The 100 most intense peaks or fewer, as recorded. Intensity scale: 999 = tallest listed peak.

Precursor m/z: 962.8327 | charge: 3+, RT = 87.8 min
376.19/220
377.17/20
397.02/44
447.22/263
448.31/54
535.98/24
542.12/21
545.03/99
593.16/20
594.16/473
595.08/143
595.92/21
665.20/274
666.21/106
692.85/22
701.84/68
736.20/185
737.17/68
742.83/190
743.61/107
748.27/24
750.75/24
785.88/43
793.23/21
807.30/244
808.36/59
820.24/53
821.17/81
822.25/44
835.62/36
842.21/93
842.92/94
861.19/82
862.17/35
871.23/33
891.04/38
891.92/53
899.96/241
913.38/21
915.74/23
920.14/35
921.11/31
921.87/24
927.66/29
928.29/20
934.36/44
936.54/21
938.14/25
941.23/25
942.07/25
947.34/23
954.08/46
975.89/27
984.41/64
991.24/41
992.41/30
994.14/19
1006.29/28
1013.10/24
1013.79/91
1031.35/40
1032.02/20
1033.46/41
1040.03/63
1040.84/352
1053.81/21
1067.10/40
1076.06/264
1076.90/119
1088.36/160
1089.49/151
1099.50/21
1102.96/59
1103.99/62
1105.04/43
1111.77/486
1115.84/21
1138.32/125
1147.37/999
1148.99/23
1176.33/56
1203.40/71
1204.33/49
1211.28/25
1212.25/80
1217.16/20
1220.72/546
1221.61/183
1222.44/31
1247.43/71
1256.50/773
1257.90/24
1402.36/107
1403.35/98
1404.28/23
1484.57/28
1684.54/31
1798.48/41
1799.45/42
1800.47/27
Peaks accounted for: 376.19 [y1], 447.22 [y2], 594.16 [y3], 665.20 [y4], 736.20 [y5], 807.30 [y6], 1088.36 [y9], 545.03 [y9^2], 1203.40 [y10], 1484.57 [y13], 742.83 [y13^2], 1013.79 [y19^2], 535.98 [b4], 748.27 [b6], 861.19 [b7], 1402.36 [b13], 701.84 [b13^2], 785.88 [b15^2], 842.21 [b16^2], 1798.48 [b17], 899.96 [b17^2], 1040.84 [b20^2], 1076.06 [b21^2], 1111.77 [b22^2], 1147.37 [b23^2], 1220.72 [b24^2], 941.23 [b8-NH3], 1138.32 [b23-NH3^2 or b23-H2O^2], 1256.50 [b25^2 or b12-H2O], 377.17 [y1 M+1], 448.31 [y2 M+1], 595.08 [y3 M+1], 666.21 [y4 M+1], 737.17 [y5 M+1], 808.36 [y6 M+1], 862.17 [b7 M+1], 1204.33 [y10 M+1], 1403.35 [b13 M+1], 1799.45 [b17 M+1]
ID: DYTRPDLPSGDGQPALDPAIAAAFAK[TMT6plex]
Estimated confidence: 99%
Modifications: a TMT 6/10/11-plex tag on K26
Elemental formula: C126[13C]4H201N32[15N]O41
Calculated monoisotopic mass: 2885.4762 Da
Protein's organism: Mus musculus
Measured neutral mass: 2885.476 Da

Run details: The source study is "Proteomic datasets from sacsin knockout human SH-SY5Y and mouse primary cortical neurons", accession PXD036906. Species sampled: Mus musculus. Proteolysis was carried out with trypsin. MS2 fragmentation method: CID. Fragment masses are of low resolution, good to about 0.5 m/z.